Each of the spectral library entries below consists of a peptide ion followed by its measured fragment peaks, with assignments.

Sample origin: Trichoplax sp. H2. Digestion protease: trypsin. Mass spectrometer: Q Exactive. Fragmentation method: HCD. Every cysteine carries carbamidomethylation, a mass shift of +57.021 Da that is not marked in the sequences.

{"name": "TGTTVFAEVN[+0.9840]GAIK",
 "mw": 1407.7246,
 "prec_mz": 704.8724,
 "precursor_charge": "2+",
 "mz": [101.071, 104.053, 105.066, 110.072, 120.081, 126.055, 127.087, 129.102, 130.086, 131.081, 136.076, 145.061, 147.113, 155.118, 157.096, 159.076, 159.091, 170.093, 171.076, 173.128, 175.090, 175.119, 185.092, 187.071, 188.103, 198.087, 199.071, 199.107, 199.180, 200.103, 201.123, 213.088, 214.119, 215.139, 216.098, 219.114, 224.102, 227.101, 227.175, 229.118, 234.145, 235.108, 240.135, 242.113, 243.109, 244.093, 244.126, 248.070, 248.160, 260.123, 260.196, 285.161, 297.154, 314.173, 315.130, 315.165, 325.151, 328.151, 331.234, 343.163, 348.156, 349.172, 355.160, 357.172, 372.185, 388.254, 398.205, 414.233, 424.216, 432.245, 442.228, 447.847, 460.239, 474.257, 496.239, 503.284, 505.788, 554.258, 602.346, 611.348, 641.369, 669.377, 674.335, 695.853, 724.345, 731.390, 789.353, 802.427, 837.431, 908.470, 909.487, 931.469, 935.270, 936.426, 949.498, 981.470, 1045.455, 1048.565, 1094.548, 1181.518],
 "height": [215, 261, 55, 69, 970, 46, 377, 567, 227, 83, 270, 56, 478, 47, 44, 250, 61, 49, 58, 211, 375, 216, 82, 50, 94, 79, 68, 58, 181, 48, 246, 47, 90, 63, 284, 47, 70, 54, 173, 73, 247, 50, 74, 197, 56, 259, 47, 55, 251, 93, 61, 44, 85, 45, 100, 71, 298, 63, 58, 405, 49, 76, 58, 51, 60, 281, 62, 74, 296, 73, 282, 47, 57, 560, 97, 326, 48, 66, 242, 64, 153, 62, 171, 73, 177, 67, 194, 281, 62, 177, 65, 59, 166, 80, 999, 88, 236, 203, 149, 80],
 "ann": ["", "", "", "", "immonium F", "", "", "y1-18", "y1-17", "a2", "", "", "y1", "", "", "b2", "", "", "", "", "", "", "", "", "", "", "", "", "", "", "", "", "", "", "", "", "", "", "", "", "", "", "", "b3-18", "", "internal-N[+0.9840]GA", "", "", "", "b3", "y2", "", "", "", "", "", "", "", "y3", "b4-18", "internal-FAE", "", "", "", "", "y4", "", "", "", "a5", "b5-18", "", "b5", "", "", "y5", "", "", "y6", "", "", "", "", "", "", "y7", "", "y8", "", "", "", "", "", "", "y9", "", "", "y10", "", ""]}
ID confidence: almost certain

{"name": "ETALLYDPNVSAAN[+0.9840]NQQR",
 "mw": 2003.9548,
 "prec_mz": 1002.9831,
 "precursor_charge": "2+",
 "mz": [175.119, 199.181, 204.086, 212.104, 213.086, 227.174, 266.113, 284.123, 286.176, 298.212, 302.135, 303.176, 311.171, 344.181, 369.213, 387.223, 397.208, 399.260, 399.510, 415.218, 431.235, 482.296, 500.310, 510.292, 528.301, 545.276, 600.294, 660.306, 731.342, 802.378, 889.412, 1199.575, 1314.596, 1477.666, 1590.749],
 "height": [45, 41, 37, 40, 65, 50, 38, 328, 72, 31, 369, 49, 42, 40, 174, 163, 249, 60, 34, 407, 62, 43, 70, 129, 74, 442, 45, 193, 76, 55, 288, 999, 303, 198, 62],
 "ann": ["y1", "internal-LL-28", "", "internal-PN", "b2-18", "internal-LL", "", "b3-18", "internal-TAL", "internal-ALL", "b3", "y2", "internal-PNV", "", "", "a4", "b4-18", "internal-TALL", "", "b4", "y3", "", "a5", "b5-18", "b5", "y4", "y11^2", "y5", "y6", "y7", "y8", "y11", "y12", "y13", "y14"]}
ID confidence: highly likely
Alternative assignments: ETALLYDPNVSAANN[+0.9840]QQR (less likely)

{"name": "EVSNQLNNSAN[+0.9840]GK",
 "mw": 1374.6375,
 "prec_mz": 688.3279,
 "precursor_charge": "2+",
 "mz": [96.758, 97.417, 102.364, 109.370, 122.457, 129.102, 130.086, 147.112, 183.112, 186.297, 201.123, 202.082, 204.132, 211.107, 215.138, 219.105, 229.118, 253.260, 260.197, 319.160, 390.197, 477.229, 554.067, 705.313, 818.392, 1064.279, 1147.497, 1185.441],
 "height": [643, 108, 101, 115, 113, 190, 123, 200, 242, 98, 999, 130, 166, 165, 484, 107, 157, 126, 101, 413, 197, 145, 113, 474, 190, 126, 145, 120],
 "ann": ["", "", "", "", "", "y1-18", "y1-17", "y1", "", "", "a2", "internal-SN", "y2", "b2-18", "", "", "b2", "", "", "y3", "y4", "y5", "", "y7", "y8", "", "", ""]}
ID confidence: almost certain